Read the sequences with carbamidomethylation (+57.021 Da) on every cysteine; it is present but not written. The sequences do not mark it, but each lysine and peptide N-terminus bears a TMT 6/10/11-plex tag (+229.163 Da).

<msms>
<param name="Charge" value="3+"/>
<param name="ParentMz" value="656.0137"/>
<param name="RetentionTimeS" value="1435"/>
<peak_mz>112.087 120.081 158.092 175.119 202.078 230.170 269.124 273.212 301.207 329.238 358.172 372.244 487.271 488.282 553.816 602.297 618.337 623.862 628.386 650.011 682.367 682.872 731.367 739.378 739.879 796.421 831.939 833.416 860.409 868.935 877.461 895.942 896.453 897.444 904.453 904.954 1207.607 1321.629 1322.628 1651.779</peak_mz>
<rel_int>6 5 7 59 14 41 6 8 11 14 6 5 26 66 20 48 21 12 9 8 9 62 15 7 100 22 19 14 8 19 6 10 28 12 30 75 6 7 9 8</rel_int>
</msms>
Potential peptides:
* AADDFKEQDLAER - 0.99
Modified residues: only the fixed ones; Molecular formula: C79[13C]8H138N20[15N]2O29; Theoretical neutral mass: 1965.0209 Da; Share of listed intensity explained: 72%; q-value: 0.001; Neutral mass: 1965.019 Da
Explained peaks:
ion	m/z
Imm-R-NH3	112.087
Imm-F	120.081
y1-NH3	158.092
y1	175.119
intact tag	230.170
a1	273.212
b1	301.207
y3-NH3	358.172
b2	372.244
b3	487.271
y4	488.282
b6^2	553.816
b4	602.297
b7^2	618.337
precursor-H2O^3	650.011
b8^2	682.367
y9^2	682.872
y6	731.367
b9^2	739.879
b10^2	796.421
b11^2	831.939
y12^2	833.416
y7	860.409
b12^2	896.453

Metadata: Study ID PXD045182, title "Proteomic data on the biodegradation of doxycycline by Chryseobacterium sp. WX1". The sample under study is from Chryseobacterium sp. P567. Proteins were cut into peptides with trypsin. Spectra from Orbitrap Exploris 480, fragmentation method HCD.